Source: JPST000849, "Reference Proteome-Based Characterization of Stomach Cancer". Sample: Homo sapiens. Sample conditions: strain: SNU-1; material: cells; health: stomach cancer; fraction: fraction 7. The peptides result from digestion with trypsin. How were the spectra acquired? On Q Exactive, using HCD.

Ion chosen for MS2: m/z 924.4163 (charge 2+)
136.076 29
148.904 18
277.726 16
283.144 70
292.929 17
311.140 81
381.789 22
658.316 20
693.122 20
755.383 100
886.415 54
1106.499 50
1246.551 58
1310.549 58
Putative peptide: YFVQGM(+15.99)GYMPSASMTR(+6.02), 90%
Mods: oxidation on M6 and a heavy SILAC label on R16
Precursor mass error: +1.8 ppm
Share of listed intensity explained: 85%
Backbone bonds with an ion: 6 of 15
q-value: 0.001
Protein's organism: Homo sapiens
Neutral mass: 1846.818 Da
Explained peaks: 755.383: y7 | 311.140: b2 | 283.144: a2 | 1310.549: y12 | 1246.551: y12-CH4SO | 886.415: y8 | 1106.499: y10 | 136.076: Imm-Y | 658.316: y6